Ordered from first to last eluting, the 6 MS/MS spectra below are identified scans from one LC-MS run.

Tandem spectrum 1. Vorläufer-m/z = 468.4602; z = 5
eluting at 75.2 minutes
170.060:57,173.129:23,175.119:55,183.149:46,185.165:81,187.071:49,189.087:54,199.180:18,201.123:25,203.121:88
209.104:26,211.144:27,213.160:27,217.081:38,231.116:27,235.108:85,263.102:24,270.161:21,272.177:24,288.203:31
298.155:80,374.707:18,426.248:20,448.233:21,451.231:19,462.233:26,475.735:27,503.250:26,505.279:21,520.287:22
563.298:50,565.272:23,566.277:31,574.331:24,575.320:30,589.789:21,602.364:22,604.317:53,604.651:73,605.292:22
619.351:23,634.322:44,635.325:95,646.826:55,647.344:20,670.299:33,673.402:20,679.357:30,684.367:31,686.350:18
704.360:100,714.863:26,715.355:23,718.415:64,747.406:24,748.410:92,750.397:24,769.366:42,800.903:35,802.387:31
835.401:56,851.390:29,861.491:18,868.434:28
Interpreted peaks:
ion	m/z
a2	185.165
y16^3+ 13C	604.651
y16^3+	604.317
y5	563.298
y14^2+	800.903
y7	851.390
b2	213.160
y8^2+	475.735
y12^2+	714.863
y2-17	201.123
y10^2+	589.789
y4	426.248
Assignment: VLWKPLTAHLLDVC[+57.0215]QHAHAK selected as M+1
Probability: 0.90
PTMs: carbamidomethylation on C14
Monoisotopic mass: 2336.2576 Da
Matched intensity: 19%
Organism: Nematostella vectensis

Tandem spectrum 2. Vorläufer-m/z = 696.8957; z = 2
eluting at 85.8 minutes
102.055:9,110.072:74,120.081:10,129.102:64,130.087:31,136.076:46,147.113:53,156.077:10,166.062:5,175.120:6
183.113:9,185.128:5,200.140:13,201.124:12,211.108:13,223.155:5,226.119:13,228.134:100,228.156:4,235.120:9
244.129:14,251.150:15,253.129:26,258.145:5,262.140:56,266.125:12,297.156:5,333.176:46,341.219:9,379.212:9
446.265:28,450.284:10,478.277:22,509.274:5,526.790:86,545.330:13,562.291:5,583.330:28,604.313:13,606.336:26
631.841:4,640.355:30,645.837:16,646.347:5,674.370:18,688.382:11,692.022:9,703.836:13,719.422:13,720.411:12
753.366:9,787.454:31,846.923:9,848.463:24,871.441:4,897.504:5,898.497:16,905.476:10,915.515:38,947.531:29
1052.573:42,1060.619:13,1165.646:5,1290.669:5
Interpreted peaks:
ion	m/z
b2	228.134
y9^2+	526.790
imm H	110.072
y1-18	129.102
y2	262.140
y1	147.113
y3	333.176
y9	1052.573
y8	915.515
y7	787.454
y1-17	130.087
y11^2+	640.355
b8	947.531
y10^2+	583.330
y4	446.265
b5	606.336
b7	848.463
b4	478.277
y6	674.370
y8-17	898.497
internal IH	251.150
y2-18	244.129
b6	719.422
y5	545.330
b9	1060.619
b2-17	211.108
a2	200.140
internal HQ	266.125
precursor-17^2+	688.382
a4	450.284
internal IHQ	379.212
imm E	102.055
b3	341.219
y8-18	897.504
internal IH-28	223.155
y10	1165.646
internal LA	185.128
y11-17^2+	631.841
Assignment: INIHQLEVLADK
Probability: 0.99
PTMs: none
Monoisotopic mass: 1391.7773 Da
Precursor mass error: -0.3 ppm
Matched intensity: 79%
Organism: Nematostella vectensis
Specificity: one end was not made by the enzyme

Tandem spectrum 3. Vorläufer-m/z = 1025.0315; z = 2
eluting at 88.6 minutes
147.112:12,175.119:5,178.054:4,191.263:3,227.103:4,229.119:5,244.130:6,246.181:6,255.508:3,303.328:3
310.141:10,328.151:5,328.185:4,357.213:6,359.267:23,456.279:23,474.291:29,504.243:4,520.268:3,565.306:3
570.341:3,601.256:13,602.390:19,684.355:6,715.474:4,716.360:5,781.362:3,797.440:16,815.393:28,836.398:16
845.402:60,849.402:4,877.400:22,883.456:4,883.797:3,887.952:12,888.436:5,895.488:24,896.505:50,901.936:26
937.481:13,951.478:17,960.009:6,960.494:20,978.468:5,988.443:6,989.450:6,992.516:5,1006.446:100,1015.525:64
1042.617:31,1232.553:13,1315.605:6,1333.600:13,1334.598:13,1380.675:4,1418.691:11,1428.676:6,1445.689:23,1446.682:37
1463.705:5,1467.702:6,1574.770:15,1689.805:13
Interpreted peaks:
ion	m/z
b8	1006.446
precursor-18^2+	1015.525
b14^2+	845.402
b12	1446.682
y9	1042.617
y4	474.291
b15^2+	901.936
y15^2+	895.488
y3	359.267
y4-18	456.279
b7	877.400
y5	602.390
b16^2+	951.478
b14-18^2+	836.398
b13	1574.770
b5	601.256
b10	1232.553
b14	1689.805
b11 13C	1334.598
b11	1333.600
y1	147.112
internal PET-18	310.141
internal IKD	357.213
y2	246.181
internal PETIKD	684.355
b11-18	1315.605
b8-18 13C	989.450
b8-18	988.443
internal KD	244.130
b12-18	1428.676
y16^2+	960.009
internal DL	229.119
internal PET	328.151
internal EP	227.103
internal DLV	328.185
y6	715.474
Assignment: EEARDYLEPETIKDLVK selected as M+1
Probability: 0.99
PTMs: none
Monoisotopic mass: 2047.0474 Da
Matched intensity: 72%
Organism: Nematostella vectensis

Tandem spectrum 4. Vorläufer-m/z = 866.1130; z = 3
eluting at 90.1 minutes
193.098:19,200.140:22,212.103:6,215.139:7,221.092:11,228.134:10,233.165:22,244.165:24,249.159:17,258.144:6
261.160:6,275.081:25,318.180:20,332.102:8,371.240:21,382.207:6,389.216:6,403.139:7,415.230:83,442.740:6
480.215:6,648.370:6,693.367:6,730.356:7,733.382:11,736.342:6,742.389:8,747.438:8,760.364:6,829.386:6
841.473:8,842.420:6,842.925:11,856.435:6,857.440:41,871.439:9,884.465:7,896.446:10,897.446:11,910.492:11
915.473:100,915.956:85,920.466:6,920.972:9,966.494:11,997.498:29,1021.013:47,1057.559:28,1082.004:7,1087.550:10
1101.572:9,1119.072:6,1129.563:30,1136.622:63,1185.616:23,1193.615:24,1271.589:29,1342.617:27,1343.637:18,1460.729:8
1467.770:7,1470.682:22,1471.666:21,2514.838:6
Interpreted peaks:
ion	m/z
y4	415.230
b12	1129.563
y3	318.180
y9-18	966.494
a12	1101.572
y8	871.439
y7	742.389
b10	884.465
y16^2+	856.435
y2	261.160
b10^2+	442.740
b3	212.103
Assignment: GGPPPRGPPANMPGINTLEMPVPGNK selected as M+1
Probability: 0.85
PTMs: none
Monoisotopic mass: 2594.3097 Da
Matched intensity: 17%
Organism: Nematostella vectensis

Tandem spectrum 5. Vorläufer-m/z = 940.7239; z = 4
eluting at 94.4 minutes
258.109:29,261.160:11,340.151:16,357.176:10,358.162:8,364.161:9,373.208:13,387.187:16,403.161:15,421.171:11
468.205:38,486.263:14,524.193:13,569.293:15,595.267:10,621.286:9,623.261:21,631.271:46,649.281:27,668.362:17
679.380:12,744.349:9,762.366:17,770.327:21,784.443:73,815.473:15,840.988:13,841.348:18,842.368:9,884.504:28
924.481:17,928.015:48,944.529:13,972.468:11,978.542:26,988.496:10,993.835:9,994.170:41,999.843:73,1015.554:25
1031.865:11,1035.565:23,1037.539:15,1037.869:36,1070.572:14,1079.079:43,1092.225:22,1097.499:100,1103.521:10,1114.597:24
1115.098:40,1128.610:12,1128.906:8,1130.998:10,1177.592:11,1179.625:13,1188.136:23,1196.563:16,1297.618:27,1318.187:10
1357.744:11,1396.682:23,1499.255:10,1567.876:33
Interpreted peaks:
ion	m/z
y14^2+	784.443
y27^3+	999.843
y17^2+	928.015
b5-18	631.271
y20^2+	1079.079
y21^2+ 13C	1115.098
b4-18	468.205
y28^3+ 13C	1037.869
y14	1567.876
internal EQ	258.109
y16^2+	884.504
b5	649.281
y18^2+	978.542
y9	1015.554
y21^2+	1114.597
y22^2+	1188.136
y19^2+	1035.565
internal PEHC[+57.0215]VF	770.327
internal PEHC[+57.0215]V	623.261
b6	762.366
y25^3+	924.481
b3-18	340.151
y7	815.473
y28^3+	1037.539
internal EQY-18	403.161
y20-17^2+	1070.572
internal PEHC[+57.0215]	524.193
y3	373.208
y15^2+	840.988
y22-17^2+	1179.625
y12^2+	679.380
internal EQY	421.171
y31^3+	1177.592
y12	1357.744
y27^2+	1499.255
internal VEQ	357.176
internal PEH	364.161
a5	621.286
b6-18	744.349
b3	358.162
Assignment: EVEQYIPEHC[+57.0215]VFASNTSSLPITQIAEASKRPEK selected as M+1
Probability: 0.99
PTMs: carbamidomethylation on C10
Monoisotopic mass: 3757.8621 Da
Matched intensity: 68%
Organism: Nematostella vectensis

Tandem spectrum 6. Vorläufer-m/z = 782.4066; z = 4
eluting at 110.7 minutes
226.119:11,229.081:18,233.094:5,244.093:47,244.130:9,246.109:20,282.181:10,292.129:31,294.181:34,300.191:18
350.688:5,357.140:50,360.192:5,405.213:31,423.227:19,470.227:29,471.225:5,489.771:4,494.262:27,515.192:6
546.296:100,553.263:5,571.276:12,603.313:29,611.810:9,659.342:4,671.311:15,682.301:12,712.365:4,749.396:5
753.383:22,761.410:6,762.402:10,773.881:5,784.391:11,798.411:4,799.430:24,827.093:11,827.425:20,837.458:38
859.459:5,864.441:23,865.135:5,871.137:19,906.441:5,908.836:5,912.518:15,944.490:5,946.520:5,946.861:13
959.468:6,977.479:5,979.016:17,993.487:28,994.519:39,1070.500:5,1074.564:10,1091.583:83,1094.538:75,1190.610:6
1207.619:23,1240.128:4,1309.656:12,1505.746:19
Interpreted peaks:
ion	m/z
y10^2+	546.296
y10	1091.583
y9	994.519
b5	603.313
b7	799.430
b4-17	423.227
b13	1505.746
internal VLS	300.191
b8	912.518
y6	671.311
y12	1309.656
y7	784.391
b2-18	226.119
y10-17	1074.564
internal VLS-18	282.181
b2	244.130
y11^2+	611.810
b10	1190.610
y14^2+	761.410
y16-17^2+	859.459
b6^2+	350.688
internal PVY	360.192
Assignment: DKPVYPVIYDSNNVVLSMPPIINGEHSK selected as M+1
Probability: 0.95
PTMs: none
Monoisotopic mass: 3124.5903 Da
Matched intensity: 39%
Organism: Nematostella vectensis

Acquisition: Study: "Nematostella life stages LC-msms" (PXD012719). The biological material was derived from Nematostella vectensis. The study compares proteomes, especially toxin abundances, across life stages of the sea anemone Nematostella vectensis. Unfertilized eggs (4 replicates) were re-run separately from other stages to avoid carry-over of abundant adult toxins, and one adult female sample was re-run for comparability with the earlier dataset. For digestion, trypsin was used. Mass spectrometer Q Exactive, fragmentation HCD.